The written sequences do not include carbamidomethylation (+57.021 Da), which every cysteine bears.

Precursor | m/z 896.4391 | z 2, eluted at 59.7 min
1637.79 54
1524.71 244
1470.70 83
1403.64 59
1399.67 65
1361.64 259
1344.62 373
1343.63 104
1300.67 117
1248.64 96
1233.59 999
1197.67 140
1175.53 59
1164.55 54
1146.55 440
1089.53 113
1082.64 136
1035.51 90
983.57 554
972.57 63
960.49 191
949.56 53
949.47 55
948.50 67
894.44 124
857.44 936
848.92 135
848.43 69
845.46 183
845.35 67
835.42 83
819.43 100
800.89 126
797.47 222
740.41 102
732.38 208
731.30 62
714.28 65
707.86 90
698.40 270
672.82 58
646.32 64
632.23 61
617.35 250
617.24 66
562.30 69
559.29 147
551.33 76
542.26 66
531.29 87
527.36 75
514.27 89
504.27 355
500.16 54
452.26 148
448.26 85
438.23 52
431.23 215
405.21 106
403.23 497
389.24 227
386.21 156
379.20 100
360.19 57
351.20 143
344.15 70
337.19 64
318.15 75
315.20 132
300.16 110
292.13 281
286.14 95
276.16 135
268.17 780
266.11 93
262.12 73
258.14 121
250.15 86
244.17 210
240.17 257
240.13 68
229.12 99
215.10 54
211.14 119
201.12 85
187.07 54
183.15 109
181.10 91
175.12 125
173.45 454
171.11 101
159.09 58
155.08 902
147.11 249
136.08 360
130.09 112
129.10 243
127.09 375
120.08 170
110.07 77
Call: GPLYQSGEDLDIDLEK
Confidence: 99%
Mods: none
Calculated monoisotopic mass: 1790.8574 Da
Share of listed intensity explained: 57%
Cleavages seen: 14 of 15
Source protein: D-glycerate transporter (SMUL_0617, A0AA86E1M0)
Taxon: Sulfurospirillum multivorans
Observed mass: 1790.864 Da
Residues whose order the peaks leave open: G1-P2
Fragment annotation: 147.11: y1; 276.16: y2; 389.24: y3; 504.27: y4; 617.35: y5; 732.38: y6; 845.46: y7; 960.49: y8; 1089.53: y9; 1146.55: y10; 1233.59: y11; 1361.64: y12; 1524.71: y13; 1637.79: y14; 155.08: b2; 268.17: b3; 431.23: b4; 559.29: b5; 646.32: b6; 1175.53: b11; 1403.64: b13; 129.10: y1-H2O; 130.09: y1-NH3; 258.14: y2-H2O; 1343.63: y12-H2O; 1344.62: y12-NH3; 250.15: b3-H2O; 542.26: b5-NH3; 127.09: a2; 240.17: a3; 403.23: a4; 531.29: a5; 183.15: int(PL-CO); 187.07: int(GE); 201.12: int(DL-CO); 211.14: int(PL); 229.12: int(DL); 292.13: int(YQ); 344.15: int(DLD); 405.21: int(LYQ); 136.08: Y immonium

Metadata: Species in the dataset: Sulfurospirillum multivorans and Sulfurospirillum cavolei NBRC 109482. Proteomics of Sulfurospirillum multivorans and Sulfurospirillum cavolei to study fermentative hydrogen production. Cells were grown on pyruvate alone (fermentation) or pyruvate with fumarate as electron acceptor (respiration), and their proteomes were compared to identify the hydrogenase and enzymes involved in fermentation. Experimental condition: material: cells; extract: crude extract, short SDS gel cleanup. Proteins were proteolysed with trypsin. MS/MS on Orbitrap Fusion, fragmentation by HCD.